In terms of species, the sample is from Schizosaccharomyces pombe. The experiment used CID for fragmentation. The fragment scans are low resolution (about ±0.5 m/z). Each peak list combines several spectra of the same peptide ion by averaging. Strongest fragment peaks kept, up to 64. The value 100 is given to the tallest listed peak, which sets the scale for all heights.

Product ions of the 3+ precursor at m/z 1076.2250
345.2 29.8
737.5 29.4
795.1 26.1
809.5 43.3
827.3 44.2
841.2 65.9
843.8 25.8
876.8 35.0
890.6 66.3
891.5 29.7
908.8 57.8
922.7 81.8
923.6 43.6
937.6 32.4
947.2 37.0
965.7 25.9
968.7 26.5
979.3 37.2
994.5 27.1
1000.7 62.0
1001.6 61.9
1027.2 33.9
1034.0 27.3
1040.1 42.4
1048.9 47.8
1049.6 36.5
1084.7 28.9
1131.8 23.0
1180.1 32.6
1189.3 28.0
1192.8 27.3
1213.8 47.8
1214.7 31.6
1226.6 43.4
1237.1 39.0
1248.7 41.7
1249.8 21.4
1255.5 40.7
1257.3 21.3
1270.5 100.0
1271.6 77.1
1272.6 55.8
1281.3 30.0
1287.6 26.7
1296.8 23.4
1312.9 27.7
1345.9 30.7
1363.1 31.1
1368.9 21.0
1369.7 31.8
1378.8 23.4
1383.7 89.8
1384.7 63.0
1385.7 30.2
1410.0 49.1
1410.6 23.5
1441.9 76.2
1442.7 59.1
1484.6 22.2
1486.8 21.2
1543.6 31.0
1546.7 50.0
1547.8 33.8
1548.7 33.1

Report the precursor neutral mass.
(m/z − 1.00728) × 3 = 3225.653 Da.

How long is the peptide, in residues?
27 residues.

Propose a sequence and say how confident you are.
LFNQVEIRPEM(ox)IGHYLGEFSITYKPTK
Estimated confidence: almost certain
Alternative assignments: none close

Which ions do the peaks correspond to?
345.2 y3, 737.5 y6, 937.6 y8, 1084.7 y9, 1213.8 y10, 1270.5 y11, 1383.7 y12, 1546.7 y13, 795.1 y20(3+), 1248.7 y21(2+), 1312.9 y22(2+), 1363.1 y23(2+), 908.8 y23(3+), 1226.6 b10, 1486.8 b12, 1543.6 b13, 841.2 b14(2+), 922.7 b15(2+), 979.3 b16(2+), 1189.3 b20(2+), 1441.9 b24(2+), 1368.9 b23-H2O(2+), 1000.7 b8 or y17(2+), 1287.6 b22-NH3(2+) or b22-H2O(2+), 1214.7 y10 iso1, 1271.6 y11 iso1, 1384.7 y12 iso1, 1547.8 y13 iso1

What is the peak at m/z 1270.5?
The peak at m/z 1270.5 is y11: the last 11 residues (GEFSITYKPTK), charge 1+.

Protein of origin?
Small ribosomal subunit protein uS19A (rps1501, O94715), residues 109 to 135; it is shared, with other genes numbering 1.